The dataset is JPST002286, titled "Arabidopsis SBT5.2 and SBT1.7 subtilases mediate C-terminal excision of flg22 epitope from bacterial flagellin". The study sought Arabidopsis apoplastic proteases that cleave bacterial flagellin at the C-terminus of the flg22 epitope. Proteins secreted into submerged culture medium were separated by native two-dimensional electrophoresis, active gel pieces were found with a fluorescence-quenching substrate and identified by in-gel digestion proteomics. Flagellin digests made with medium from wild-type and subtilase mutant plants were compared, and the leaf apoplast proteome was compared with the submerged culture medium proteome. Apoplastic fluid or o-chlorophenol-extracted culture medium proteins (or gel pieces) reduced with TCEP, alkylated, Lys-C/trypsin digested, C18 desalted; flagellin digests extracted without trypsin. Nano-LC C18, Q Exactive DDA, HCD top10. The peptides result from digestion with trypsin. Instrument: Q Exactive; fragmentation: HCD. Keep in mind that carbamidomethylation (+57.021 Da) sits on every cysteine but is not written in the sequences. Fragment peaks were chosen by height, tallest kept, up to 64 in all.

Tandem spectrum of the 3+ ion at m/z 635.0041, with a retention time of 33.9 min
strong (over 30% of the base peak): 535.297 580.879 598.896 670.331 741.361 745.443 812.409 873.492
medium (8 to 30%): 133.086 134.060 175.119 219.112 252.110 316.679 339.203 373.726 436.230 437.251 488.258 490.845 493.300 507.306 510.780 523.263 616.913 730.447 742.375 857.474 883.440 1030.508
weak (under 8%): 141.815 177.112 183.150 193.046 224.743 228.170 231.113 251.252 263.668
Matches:
1. HNIGLPLQFAAAFSFNR (99%)
PTMs: none; Intensity explained: 67%; Cleavages seen: 12 of 16; Neutral mass: 1901.990 Da
Annotation: 175.12 (y(1)), 219.11 (internal-FA), 252.11 (b(2)), 316.68 (b(6)^2+), 339.20 (internal-PLQ), 436.23 (y(3)), 437.25 (b(8)^2+), 507.31 (a(5)), 510.78 (b(9)^2+), 523.26 (y(4)), 535.30 (b(5)), 670.33 (y(5)), 741.36 (y(6)), 745.44 (b(7)), 812.41 (y(7)), 873.49 (b(8)), 883.44 (y(8)), 1030.51 (y(9))